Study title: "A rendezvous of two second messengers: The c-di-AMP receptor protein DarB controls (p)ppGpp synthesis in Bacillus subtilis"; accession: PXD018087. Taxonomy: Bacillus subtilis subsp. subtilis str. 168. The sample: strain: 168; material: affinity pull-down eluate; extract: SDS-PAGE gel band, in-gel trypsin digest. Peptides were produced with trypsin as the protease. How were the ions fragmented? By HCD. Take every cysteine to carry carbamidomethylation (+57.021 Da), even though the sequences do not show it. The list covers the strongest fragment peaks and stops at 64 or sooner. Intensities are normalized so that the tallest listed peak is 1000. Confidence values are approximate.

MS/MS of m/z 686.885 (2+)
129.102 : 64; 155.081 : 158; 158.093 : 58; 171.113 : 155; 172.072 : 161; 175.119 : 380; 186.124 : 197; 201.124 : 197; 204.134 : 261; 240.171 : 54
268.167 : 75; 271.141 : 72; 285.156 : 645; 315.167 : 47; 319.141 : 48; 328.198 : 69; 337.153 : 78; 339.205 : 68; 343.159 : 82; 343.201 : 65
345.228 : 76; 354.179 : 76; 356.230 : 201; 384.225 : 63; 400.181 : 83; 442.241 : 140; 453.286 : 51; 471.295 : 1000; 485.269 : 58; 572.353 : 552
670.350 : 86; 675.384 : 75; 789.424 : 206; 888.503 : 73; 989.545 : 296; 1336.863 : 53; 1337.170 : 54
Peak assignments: y2 204.134, y5 471.295, y7 675.384, y8 789.424, y9 888.503, y10 989.545, b2 171.113, b3 285.156, b4 384.225, b5 485.269, y1-H2O 129.102, y2-H2O 186.124, y4-H2O 356.230, int. PG 155.081, int. GN 172.072, int. VT 201.124, int. PGI 268.167, int. GNV 271.141, int. NVT 315.167, int. NGF 319.141
Interpretation: IGNVTVNGFPGIGK
Reliability: 99%
PTMs: none | Backbone bonds with an ion: 8 of 13 | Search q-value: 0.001 | Order not fixed by the main ion series: I1-G2, G8-F9, P10-I12, G13-K14